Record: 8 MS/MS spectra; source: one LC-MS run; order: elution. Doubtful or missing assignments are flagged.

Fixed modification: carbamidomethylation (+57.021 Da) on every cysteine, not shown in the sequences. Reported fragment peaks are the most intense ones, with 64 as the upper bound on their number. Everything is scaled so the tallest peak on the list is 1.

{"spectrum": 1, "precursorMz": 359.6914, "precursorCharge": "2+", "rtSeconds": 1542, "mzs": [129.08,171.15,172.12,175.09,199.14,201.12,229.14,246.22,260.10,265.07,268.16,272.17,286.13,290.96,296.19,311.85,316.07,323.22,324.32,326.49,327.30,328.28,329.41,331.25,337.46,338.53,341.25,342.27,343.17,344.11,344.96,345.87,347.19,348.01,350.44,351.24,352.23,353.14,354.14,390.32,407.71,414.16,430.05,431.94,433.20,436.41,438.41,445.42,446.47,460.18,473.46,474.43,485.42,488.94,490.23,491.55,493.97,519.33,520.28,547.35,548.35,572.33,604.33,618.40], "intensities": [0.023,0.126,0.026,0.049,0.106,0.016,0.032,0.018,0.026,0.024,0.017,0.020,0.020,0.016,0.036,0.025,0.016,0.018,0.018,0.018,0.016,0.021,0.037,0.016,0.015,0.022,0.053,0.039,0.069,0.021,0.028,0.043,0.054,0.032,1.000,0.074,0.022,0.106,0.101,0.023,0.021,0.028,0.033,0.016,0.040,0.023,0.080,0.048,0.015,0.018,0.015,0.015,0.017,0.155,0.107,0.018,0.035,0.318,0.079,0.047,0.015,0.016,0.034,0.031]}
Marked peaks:
433.20,y5+
490.23,y6+
229.14,b2+
286.13,b3+
343.17,b4+
414.16,b5+
129.08,y1-H2O+
350.44,prec-H2O++
Potential peptides:
1. [Formyl]-VTGGAASK (65%)

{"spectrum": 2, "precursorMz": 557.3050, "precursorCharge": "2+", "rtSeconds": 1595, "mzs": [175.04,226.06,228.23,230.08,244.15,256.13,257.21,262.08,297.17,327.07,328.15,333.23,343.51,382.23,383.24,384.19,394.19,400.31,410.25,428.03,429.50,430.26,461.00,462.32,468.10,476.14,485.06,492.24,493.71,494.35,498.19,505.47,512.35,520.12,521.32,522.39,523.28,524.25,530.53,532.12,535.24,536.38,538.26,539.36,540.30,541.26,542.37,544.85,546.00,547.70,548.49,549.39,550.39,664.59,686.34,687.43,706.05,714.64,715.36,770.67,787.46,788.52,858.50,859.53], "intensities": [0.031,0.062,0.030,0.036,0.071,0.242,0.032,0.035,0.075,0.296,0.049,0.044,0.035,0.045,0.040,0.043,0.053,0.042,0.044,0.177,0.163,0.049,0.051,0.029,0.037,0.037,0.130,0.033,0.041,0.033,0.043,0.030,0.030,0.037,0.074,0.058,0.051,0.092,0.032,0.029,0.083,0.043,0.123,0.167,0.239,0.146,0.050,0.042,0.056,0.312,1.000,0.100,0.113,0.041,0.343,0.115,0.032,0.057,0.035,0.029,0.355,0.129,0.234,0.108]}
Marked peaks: no assignments
Potential peptides: none found

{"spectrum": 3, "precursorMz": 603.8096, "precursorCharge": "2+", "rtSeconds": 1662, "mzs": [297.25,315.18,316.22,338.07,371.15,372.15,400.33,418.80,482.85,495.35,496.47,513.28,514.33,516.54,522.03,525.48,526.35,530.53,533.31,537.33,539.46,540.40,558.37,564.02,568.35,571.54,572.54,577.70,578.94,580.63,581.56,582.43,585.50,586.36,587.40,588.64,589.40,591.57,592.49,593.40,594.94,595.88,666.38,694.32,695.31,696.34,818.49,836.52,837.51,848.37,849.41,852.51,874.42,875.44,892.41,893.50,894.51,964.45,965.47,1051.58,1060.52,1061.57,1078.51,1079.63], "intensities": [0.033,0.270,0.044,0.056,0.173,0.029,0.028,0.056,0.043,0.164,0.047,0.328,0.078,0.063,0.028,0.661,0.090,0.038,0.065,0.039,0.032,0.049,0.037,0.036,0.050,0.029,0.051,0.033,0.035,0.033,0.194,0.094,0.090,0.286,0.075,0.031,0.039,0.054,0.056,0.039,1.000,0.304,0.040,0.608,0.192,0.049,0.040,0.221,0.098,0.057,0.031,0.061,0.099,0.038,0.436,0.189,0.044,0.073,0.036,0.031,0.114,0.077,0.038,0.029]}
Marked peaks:
315.18,y3+
513.28,y5+
836.52,y8+
525.48,y10++
371.15,b3+
694.32,b6+
892.41,b8+
1060.52,b10+
297.25,y3-H2O+
818.49,y8-H2O+
874.42,b8-H2O+
495.35,b9++ or y5-H2O+
594.94,prec-H2O++
372.15,b3+ isotope
514.33,y5+ isotope
695.31,b6+ isotope
837.51,y8+ isotope
893.50,b8+ isotope
1061.57,b10+ isotope
Potential peptides:
1. [Formyl]-EGRPPEPTPAK (80%)

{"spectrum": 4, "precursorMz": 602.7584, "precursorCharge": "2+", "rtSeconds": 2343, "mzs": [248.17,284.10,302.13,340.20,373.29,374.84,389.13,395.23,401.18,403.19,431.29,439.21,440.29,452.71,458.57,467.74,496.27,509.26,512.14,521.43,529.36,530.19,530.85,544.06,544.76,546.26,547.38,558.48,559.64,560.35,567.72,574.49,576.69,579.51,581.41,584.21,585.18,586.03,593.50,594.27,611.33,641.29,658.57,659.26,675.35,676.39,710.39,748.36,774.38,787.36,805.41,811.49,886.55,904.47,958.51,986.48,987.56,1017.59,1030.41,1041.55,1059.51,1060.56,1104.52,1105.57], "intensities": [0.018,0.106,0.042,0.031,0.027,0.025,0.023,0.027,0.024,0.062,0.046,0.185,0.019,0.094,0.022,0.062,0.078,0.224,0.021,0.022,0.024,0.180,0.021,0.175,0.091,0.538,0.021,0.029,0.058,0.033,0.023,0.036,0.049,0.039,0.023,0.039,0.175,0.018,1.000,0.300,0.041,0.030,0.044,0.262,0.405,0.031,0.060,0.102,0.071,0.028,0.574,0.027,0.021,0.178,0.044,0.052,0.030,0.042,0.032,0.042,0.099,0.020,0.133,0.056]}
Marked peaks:
546.26,y4+
675.35,y5+
774.38,y6+
467.74,y7++
530.19,b4+
659.26,b5+
1030.41,b8+
512.14,b4-H2O+
641.29,b5-H2O+
403.19,a3+
593.50,prec-H2O++
547.38,y4+ isotope
676.39,y5+ isotope
Potential peptides:
1. [Formyl]-LECVEPNCR (90%)
Modifications: formylation on the N-terminus
Formula: C47H77N15O18S2
Monoisotopic mass: 1203.5012 Da
Explained intensity: 42%
Bonds covered: 5 of 8

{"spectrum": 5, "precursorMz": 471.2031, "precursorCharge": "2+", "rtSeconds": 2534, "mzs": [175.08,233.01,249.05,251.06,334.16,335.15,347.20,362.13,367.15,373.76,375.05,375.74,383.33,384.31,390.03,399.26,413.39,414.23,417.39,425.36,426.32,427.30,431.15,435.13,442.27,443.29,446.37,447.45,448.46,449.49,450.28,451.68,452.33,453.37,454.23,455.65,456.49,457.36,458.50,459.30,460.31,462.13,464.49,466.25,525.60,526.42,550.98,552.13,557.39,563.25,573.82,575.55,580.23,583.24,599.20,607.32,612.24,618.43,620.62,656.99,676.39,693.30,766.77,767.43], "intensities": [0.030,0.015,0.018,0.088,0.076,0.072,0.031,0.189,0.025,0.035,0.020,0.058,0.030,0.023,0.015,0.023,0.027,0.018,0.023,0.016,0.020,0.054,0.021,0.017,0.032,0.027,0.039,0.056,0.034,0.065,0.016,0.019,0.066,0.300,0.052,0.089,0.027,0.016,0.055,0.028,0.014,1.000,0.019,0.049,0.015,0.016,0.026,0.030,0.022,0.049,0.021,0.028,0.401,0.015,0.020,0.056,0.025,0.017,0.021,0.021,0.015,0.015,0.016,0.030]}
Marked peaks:
175.08,y1+
335.15,y2+
466.25,y3+
580.23,y4+
362.13,b3+
607.32,b5+
767.43,b6+
563.25,y4-NH3+
334.16,a3+
462.13,prec-H2O++
Potential peptides:
1. [Formyl]-YGLNMCR (90%)
Modifications: formylation on the N-terminus
Formula: C38H60N12O12S2
Monoisotopic mass: 940.3895 Da
Explained intensity: 51%
Bonds covered: 4 of 6
Taxon: Homo sapiens

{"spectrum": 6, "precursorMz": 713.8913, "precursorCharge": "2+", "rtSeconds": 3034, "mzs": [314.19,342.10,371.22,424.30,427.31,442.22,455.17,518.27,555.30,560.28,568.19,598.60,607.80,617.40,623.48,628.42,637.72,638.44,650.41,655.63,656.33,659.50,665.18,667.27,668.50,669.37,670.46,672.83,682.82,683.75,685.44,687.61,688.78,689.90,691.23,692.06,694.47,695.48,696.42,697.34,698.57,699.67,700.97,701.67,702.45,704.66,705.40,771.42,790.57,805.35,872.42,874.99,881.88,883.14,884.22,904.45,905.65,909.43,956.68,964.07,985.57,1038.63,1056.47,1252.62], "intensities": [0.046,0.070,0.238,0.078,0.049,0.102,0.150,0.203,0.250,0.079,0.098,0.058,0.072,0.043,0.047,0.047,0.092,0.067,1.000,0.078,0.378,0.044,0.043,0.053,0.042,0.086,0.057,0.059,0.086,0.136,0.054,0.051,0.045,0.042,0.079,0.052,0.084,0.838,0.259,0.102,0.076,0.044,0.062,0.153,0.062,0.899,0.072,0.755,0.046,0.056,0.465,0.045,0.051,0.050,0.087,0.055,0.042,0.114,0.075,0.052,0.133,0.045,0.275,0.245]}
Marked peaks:
371.22,y3+
518.27,y4+
617.40,y5+
771.42,y7+
872.42,y8+
985.57,y9+
607.80,y11++
314.19,b3+
442.22,b4+
555.30,b5+
656.33,b6+
909.43,b9+
1056.47,b10+
1252.62,b12+
424.30,b4-H2O+
638.44,b6-H2O+
1038.63,b10-H2O+
704.66,prec-H2O++
Potential peptides:
1. [Formyl]-LATQLTGPVM[Oxidation]PVR (90%)
Modifications: formylation on the N-terminus and oxidation on M10
Formula: C62H107N17O19S
Monoisotopic mass: 1425.7650 Da
Explained intensity: 47%
Bonds covered: 9 of 12
Taxon: Homo sapiens

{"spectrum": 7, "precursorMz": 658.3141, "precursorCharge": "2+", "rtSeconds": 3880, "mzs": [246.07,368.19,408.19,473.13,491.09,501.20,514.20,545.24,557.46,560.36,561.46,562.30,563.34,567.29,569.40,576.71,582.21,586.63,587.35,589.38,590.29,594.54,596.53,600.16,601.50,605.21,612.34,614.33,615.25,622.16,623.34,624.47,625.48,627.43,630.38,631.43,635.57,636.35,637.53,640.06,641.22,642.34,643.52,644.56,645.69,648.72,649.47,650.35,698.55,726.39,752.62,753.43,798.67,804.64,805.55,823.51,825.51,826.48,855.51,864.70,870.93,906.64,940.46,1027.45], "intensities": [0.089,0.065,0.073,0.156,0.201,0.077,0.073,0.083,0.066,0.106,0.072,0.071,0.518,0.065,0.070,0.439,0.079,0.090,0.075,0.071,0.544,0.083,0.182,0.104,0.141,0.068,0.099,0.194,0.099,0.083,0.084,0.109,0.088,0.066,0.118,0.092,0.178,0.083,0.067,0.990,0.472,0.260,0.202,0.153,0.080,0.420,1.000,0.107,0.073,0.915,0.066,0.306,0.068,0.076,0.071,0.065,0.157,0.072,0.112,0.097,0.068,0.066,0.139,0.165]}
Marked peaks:
563.34,y5+
726.39,y6+
825.51,y7+
940.46,y8+
1027.45,y9+
514.20,y9++
590.29,b5+
753.43,b6+
649.47,prec-H2O++
826.48,y7+ isotope
Potential peptides:
1. [Formyl]-FLSDVYPDGFK (90%)
Modifications: formylation on the N-terminus
Formula: C63H86N12O19
Monoisotopic mass: 1314.6132 Da
Explained intensity: 35%
Bonds covered: 5 of 10
Taxon: Homo sapiens

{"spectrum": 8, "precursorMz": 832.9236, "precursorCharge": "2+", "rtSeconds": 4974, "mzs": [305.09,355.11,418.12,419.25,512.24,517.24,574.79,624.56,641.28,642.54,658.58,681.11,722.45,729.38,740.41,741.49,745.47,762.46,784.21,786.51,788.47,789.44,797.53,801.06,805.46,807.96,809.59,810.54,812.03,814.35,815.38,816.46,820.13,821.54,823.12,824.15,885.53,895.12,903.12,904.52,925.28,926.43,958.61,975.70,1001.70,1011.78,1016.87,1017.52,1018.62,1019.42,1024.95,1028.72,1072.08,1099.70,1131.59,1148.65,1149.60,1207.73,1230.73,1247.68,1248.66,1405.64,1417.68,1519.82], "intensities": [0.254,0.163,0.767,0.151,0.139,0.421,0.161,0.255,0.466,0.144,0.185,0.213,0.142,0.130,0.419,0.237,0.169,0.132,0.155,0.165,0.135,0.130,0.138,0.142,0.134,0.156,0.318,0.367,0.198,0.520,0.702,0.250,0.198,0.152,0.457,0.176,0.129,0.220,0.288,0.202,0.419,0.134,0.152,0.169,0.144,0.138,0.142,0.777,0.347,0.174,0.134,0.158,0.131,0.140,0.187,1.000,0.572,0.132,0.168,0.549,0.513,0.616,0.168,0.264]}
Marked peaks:
512.24,y4+
641.28,y5+
740.41,y6+
1017.52,y8+
1148.65,y9+
574.79,y9++
1247.68,y10+
624.56,y10++
681.11,y11++
305.09,b2+
418.12,b3+
517.24,b4+
925.28,b7+
1405.64,b11+
762.46,b6+ or y12++
419.25,b3+ isotope
741.49,y6+ isotope
926.43,b7+ isotope
1018.62,y8+ isotope
1149.60,y9+ isotope
1248.66,y10+ isotope
Potential peptides:
1. [Formyl]-IYIVMNYVEHDLK (85%)
Modifications: formylation on the N-terminus
Formula: C77H117N17O22S
Monoisotopic mass: 1663.8280 Da
Explained intensity: 50%
Bonds covered: 8 of 12

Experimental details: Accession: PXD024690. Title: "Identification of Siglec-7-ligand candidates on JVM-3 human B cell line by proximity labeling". organism=Homo sapiens. Sample conditions: strain: JVM-3; material: cells; treatment: Siglec-7(R124A)-Fc binding-deficient control bait; extract: streptavidin pull-down of proximity-biotinylated proteins. Proteins were proteolysed with trypsin. Fragmentation by CID; spectra measured on LTQ Orbitrap Elite. Expect fragment mass errors of up to 0.5 m/z.